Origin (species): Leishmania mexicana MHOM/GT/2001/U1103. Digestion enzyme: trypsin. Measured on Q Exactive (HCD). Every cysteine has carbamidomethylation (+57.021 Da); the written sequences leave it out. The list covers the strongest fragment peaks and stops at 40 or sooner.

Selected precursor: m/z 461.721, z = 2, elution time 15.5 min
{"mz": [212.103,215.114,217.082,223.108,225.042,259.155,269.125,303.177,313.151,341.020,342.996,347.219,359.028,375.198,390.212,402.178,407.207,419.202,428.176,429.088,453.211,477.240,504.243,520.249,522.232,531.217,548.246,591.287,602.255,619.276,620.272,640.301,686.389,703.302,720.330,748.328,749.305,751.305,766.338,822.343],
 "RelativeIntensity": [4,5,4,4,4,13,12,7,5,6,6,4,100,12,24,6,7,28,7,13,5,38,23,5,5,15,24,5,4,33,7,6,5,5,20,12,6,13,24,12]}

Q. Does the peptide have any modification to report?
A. None.

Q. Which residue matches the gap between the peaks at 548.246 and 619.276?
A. Gap 71.030: alanine (A), residue mass 71.037.

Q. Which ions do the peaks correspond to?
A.
375.198 y3
402.178 b3-NH3
419.202 b3
453.211 precursor-NH3++
504.243 y4
520.249 a4
531.217 b4-NH3
548.246 b4
591.287 a5
602.255 b5-NH3
619.276 b5
720.330 a6
748.328 b6
749.305 y6-NH3
766.338 y6

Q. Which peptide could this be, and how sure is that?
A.
  RFDEAER (99%)

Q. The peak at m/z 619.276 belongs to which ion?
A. The peak at m/z 619.276 comes from b5, that is, the first 5 residues (RFDEA), charge 1+.

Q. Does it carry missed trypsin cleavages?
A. 1 left uncut: after R1.

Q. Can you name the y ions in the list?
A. y3, y4 and y6.